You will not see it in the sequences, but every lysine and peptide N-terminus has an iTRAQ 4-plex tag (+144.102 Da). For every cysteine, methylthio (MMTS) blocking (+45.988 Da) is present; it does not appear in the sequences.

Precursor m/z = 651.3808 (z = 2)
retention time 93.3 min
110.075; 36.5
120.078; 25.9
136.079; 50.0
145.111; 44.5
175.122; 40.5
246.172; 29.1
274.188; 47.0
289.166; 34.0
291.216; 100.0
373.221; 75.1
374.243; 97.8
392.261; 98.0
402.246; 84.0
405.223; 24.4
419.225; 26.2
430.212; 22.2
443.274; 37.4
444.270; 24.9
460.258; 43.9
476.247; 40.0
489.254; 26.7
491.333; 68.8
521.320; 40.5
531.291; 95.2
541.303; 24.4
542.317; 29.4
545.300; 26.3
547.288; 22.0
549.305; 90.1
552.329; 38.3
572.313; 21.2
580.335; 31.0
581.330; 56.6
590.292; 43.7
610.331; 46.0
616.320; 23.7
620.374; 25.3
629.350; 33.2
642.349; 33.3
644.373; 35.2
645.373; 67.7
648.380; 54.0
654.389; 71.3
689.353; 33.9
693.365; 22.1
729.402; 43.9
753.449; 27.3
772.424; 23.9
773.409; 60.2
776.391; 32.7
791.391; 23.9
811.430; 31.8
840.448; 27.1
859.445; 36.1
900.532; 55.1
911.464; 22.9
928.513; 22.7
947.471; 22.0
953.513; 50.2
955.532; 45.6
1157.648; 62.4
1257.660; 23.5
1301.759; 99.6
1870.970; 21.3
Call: SGLFVYVTK [99%]
Mods: only the fixed ones; Formula: C57[13C]6H100N12[15N]2O15; Theoretical neutral mass: 1300.7635 Da; Explained intensity: 31%; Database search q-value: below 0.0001; From protein: Multidrug efflux protein (DN052_00085, A0A2W1KQA7); Protein's organism: Acidithiobacillus ferrooxidans
What each peak is:
y1 291.216
y2 392.261
y3 491.333
y4 654.389
y5 753.449
y6 900.532
b2 289.166
b3 402.246
b4 549.305
b5 648.380
y1-17 274.188
a4 521.320
precursor 1301.759

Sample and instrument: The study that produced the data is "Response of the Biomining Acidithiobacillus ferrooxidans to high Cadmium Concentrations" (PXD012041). Material from Acidithiobacillus ferrooxidans ATCC 53993 was analysed. Recorded for this sample: strain: ATCC 53993; material: cells; itraq mix: control (114), adapted to 100 mM CdSO4 (115), 60 min shock in 75 mM CdSO4 (116). The digest was prepared with trypsin. Acquisition instrument: TripleTOF 5600.